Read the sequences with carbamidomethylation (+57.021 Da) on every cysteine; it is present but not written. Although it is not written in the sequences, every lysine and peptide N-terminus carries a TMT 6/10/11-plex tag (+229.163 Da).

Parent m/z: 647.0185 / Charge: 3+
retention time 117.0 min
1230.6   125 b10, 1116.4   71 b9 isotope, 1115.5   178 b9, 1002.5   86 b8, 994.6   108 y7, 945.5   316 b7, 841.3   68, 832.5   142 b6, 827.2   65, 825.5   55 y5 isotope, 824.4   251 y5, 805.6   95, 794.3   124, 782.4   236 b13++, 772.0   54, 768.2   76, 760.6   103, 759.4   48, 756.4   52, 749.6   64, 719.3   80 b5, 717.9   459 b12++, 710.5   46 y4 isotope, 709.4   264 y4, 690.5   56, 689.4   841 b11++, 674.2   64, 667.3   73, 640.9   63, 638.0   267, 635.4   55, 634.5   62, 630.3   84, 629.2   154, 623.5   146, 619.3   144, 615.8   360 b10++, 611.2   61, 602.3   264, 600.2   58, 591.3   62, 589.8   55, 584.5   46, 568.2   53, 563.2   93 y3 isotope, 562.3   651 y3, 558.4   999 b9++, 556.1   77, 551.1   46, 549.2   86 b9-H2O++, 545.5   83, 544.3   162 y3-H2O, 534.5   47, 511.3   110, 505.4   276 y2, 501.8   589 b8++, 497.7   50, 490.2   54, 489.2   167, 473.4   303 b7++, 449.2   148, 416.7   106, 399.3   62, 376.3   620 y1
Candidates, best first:
#1 DSASELLGLDFGEK - 99%
Chemical formula: C80[13C]8H141N17[15N]2O29; Precursor error: -0.8 ppm; Cleavages seen: 9 of 13; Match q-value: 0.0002; Protein match: Ribosomal protein S6 kinase delta-1 (RPS6KC1, Q96S38); Protein positions: 607-620; Protein's organism: Homo sapiens; Neutral mass: 1938.034 Da

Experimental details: Material from Homo sapiens was analysed. Conditions of this sample: fraction: 2. Protein cleavage by trypsin. Precursors were fragmented using CID; instrument: Orbitrap Fusion Lumos. Low-resolution MS/MS; allow 0.5 m/z on fragment masses.